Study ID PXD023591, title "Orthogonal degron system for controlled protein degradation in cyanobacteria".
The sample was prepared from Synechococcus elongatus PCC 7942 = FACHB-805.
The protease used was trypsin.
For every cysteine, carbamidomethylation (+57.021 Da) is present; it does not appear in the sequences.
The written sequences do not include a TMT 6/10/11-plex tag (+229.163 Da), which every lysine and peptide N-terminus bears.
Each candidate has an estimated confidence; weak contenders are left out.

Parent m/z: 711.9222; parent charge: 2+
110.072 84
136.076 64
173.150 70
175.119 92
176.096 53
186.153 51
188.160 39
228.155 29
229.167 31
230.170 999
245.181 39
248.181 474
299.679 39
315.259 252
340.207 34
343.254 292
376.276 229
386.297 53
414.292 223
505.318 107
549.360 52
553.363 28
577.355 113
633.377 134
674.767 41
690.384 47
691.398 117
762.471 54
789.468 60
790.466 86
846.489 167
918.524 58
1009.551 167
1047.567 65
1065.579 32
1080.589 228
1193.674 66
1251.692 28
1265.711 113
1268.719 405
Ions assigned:
376.276  y1 +K
505.318  y2 +E
633.377  y3 +Q
789.468  y5 +GV
846.489  y6 +G
1009.551  y7 +Y
1080.589  y8 +A
343.254  b1 +I
414.292  b2 +A
577.355  b3 +Y
691.398  b5 +GG
790.466  b6 +V
918.524  b7 +Q
1047.567  b8 +E
315.259  a1
386.297  a2
549.360  a3
762.471  a6
136.076  immonium Y
230.170  cleaved tag
Top hit: IAYGGVQEK
Assignment confidence: very strong
Theoretical neutral mass: 1421.8284 Da
Error: +1.0 ppm
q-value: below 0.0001
Stretches of unproven order: none